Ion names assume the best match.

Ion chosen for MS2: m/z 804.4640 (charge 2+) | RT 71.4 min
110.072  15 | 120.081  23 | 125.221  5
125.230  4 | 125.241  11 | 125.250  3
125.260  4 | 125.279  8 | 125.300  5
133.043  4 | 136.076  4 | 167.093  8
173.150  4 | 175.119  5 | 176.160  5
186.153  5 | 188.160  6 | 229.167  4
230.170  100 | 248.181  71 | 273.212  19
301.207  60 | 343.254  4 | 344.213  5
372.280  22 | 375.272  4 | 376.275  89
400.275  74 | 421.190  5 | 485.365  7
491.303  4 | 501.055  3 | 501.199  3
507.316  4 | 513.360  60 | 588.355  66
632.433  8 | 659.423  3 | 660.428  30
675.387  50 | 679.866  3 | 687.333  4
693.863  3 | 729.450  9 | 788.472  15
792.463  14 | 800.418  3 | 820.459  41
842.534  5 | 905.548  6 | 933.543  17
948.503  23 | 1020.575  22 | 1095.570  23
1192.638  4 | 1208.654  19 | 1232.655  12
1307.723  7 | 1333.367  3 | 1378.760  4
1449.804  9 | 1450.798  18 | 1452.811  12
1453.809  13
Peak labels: {"y1": 376.28, "y2": 491.30, "y3": 588.36, "y4": 675.39, "y5": 788.47, "y6": 948.50, "y7": 1095.57, "y8": 1208.65, "y9": 1307.72, "b1": 301.21, "b2": 400.28, "b3": 513.36, "b4": 660.43, "b5": 820.46, "b6": 933.54, "b7": 1020.58, "b9": 1232.66, "a1": 273.21, "a2": 372.28, "a3": 485.37, "a4": 632.43, "a5": 792.46, "a6": 905.55, "int. LFC[Carbamidomethyl]": 421.19, "imm. F": 120.08, "imm. C(cam)": 133.04, "tag ion": 230.17}
Shortlist:
  [TMT6plex]-AVLFC[Carbamidomethyl]ISPDK[TMT6plex]	99%
Modified residues: a TMT 6/10/11-plex tag on the N-terminus, carbamidomethylation on C5 and a TMT 6/10/11-plex tag on K10
Calculated monoisotopic mass: 1606.9158 Da
Mass error: -1.5 ppm
Intensity explained: 74%
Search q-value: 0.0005
Measured neutral mass: 1606.913 Da

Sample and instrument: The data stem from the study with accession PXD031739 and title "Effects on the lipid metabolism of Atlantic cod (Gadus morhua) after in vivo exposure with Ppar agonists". This sample is of Gadus morhua origin. Recorded for this sample: material: liver. Digestion enzyme: trypsin. Precursors were fragmented using HCD; instrument: Q Exactive.